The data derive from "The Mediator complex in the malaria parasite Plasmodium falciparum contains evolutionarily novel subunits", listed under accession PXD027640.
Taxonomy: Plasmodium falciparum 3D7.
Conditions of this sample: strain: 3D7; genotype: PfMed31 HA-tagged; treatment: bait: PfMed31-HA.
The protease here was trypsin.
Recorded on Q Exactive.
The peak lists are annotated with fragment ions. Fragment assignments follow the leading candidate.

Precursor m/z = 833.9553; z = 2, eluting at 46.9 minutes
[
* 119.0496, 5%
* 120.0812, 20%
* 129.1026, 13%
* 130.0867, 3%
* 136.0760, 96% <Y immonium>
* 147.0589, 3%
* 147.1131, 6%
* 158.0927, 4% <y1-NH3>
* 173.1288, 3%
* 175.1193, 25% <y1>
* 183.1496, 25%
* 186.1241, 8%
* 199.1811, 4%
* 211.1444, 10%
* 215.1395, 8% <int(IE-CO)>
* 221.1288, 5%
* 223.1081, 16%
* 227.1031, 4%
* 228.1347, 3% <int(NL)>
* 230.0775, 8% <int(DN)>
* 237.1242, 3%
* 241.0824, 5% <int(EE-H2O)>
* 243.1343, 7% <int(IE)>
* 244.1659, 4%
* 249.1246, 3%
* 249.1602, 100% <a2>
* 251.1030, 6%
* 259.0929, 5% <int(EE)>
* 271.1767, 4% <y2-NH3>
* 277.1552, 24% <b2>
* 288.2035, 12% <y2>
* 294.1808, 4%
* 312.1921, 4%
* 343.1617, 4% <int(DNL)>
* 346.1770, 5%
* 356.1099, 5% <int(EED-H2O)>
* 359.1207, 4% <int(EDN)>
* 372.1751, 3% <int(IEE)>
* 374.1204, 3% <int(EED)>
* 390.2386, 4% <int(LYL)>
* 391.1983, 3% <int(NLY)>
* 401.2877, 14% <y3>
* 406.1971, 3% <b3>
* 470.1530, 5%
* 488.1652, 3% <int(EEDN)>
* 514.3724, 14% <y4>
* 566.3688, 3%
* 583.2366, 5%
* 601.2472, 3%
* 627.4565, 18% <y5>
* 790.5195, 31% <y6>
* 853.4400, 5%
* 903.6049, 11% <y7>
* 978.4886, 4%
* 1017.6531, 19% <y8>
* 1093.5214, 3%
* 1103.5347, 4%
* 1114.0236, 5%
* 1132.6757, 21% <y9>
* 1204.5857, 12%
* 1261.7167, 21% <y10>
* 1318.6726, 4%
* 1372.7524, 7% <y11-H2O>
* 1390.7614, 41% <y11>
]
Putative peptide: YIEEDNLYLLIIR (0.99)
Modified residues: none
Formula: C78H123N17O23
Monoisotopic mass: 1665.8978 Da
Error: -1.0 ppm
Backbone bonds with an ion: 11 of 12
From protein: Uncharacterized protein (PF3D7_0707200, C0H4L9)
Location: 575-587
Measured neutral mass: 1665.896 Da
Residues whose order the peaks leave open: Y1-I2